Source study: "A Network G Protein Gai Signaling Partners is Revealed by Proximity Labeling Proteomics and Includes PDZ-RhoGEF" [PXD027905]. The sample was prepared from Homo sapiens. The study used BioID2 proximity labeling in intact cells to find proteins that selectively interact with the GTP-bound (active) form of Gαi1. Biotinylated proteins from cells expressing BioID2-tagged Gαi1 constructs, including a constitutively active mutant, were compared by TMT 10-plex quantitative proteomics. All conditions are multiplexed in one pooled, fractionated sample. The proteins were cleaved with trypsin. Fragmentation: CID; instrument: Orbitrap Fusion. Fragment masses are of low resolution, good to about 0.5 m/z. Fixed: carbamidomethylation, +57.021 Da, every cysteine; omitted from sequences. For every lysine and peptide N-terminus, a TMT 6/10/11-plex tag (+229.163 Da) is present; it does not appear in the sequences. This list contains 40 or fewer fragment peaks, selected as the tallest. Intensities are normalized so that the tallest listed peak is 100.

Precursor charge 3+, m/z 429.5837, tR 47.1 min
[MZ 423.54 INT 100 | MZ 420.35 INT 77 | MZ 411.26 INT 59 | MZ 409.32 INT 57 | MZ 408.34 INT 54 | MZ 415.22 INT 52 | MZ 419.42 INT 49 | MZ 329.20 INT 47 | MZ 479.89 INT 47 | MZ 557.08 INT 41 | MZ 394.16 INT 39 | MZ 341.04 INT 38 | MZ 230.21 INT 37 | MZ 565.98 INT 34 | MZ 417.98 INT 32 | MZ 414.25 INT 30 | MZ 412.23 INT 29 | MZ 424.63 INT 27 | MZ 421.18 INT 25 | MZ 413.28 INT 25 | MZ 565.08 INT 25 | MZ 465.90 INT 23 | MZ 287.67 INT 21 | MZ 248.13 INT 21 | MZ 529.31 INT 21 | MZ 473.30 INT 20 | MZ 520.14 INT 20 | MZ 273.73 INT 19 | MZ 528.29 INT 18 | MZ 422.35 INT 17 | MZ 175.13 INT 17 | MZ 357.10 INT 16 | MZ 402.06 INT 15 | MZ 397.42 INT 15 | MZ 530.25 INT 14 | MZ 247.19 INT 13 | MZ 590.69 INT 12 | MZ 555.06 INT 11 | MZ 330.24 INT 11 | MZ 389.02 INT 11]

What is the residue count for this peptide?
Its length is 10 residues.

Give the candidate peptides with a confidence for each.
RTSPSSLPGR
Conf.: 95%

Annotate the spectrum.
y1 = 175.13 | y3 = 329.20 | y5 = 529.31 | y7^2 = 357.10 | b3^2 = 287.67 | b7^2 = 479.89 | b8^2 = 528.29 | b9^2 = 557.08

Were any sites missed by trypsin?
n = 1; after R1.

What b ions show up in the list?
b3, b7, b8 and b9.

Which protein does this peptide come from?
Transmembrane protein 201 (TMEM201, Q5SNT2), residues 439 to 448.

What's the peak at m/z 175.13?
Identity of m/z 175.13: y1 - the last residue (R), charge 1+.